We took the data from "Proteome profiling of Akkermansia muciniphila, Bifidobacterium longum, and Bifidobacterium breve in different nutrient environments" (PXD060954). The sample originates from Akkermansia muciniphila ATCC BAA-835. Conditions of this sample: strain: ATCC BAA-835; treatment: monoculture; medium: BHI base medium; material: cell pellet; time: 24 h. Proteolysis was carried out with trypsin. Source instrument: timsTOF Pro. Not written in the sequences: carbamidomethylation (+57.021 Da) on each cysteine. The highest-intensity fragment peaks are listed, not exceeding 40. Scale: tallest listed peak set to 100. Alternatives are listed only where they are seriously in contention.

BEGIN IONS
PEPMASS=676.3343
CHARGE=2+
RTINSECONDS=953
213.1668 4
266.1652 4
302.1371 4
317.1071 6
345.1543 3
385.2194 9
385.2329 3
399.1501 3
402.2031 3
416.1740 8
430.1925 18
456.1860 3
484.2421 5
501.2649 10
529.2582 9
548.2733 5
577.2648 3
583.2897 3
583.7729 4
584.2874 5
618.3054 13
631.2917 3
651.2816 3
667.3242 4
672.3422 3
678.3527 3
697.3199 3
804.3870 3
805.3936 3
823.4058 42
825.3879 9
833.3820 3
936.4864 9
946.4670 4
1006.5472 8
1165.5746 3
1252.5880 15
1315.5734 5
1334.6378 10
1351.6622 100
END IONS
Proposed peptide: VSDNLFGAYTHK
P(correct): 99%
Theoretical neutral mass: 1350.6568 Da | Intensity explained: 71% | Bonds covered: 7 of 11 | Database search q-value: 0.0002 | From protein: Transcriptional regulator MraZ (mraZ, B2UPK9) | Position in protein: 4-15 | Residues whose order the peaks leave open: F6-A8, T10-K12
Peaks accounted for: 1351.6622 p, 823.4058 y(7), 430.1925 SDNL internal, 1252.5880 y(11), 501.2649 a(5), 529.2582 b(5), 936.4864 y(8), 385.2194 y(3), 416.1740 b(4), 317.1071 SDN internal, 548.2733 y(4), 667.3242 p-H2O²⁺, 302.1371 b(3), 399.1501 b(4)-NH3, 805.3936 y(7)-H2O, 583.2897 y(10)²⁺, 804.3870 b(8), 1165.5746 y(10)